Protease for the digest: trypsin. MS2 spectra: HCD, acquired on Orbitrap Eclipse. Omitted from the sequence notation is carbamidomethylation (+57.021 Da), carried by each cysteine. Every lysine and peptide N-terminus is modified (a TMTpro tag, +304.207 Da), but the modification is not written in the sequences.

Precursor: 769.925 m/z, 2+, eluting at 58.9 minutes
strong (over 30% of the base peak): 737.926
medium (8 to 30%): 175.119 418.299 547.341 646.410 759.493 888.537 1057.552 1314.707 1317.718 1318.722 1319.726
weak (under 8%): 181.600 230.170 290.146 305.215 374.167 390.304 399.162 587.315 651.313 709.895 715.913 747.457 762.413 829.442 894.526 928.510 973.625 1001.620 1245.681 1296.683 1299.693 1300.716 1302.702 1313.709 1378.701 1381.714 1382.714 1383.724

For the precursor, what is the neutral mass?
In daltons, 1537.835, from (m/z − 1.00728) × 2.

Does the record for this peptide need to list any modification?
Yes. To be listed: oxidation on M7.

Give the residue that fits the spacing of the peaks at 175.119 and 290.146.
Delta = 115.027; match: aspartate (D) (residue mass 115.027).

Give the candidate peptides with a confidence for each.
#1 IEVIEIM[Oxidation]TDR (99%)

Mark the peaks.
737.926 (p-CH4SO++) | 888.537 (b5) | 175.119 (y1) | 646.410 (b3) | 1057.552 (y9-CH4SO) | 418.299 (b1) | 547.341 (b2) | 759.493 (b4) | 973.625 (a6) | 587.315 (y5-CH4SO) | 928.510 (y8-CH4SO) | 390.304 (a1) | 1001.620 (b6) | 305.215 (whole tag) | 829.442 (y7-CH4SO) | 290.146 (y2) | 374.167 (y3-NH3) | 651.313 (y5)

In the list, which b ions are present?
b1, b2, b3, b4, b5 and b6.

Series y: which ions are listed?
y1, y2 and y5.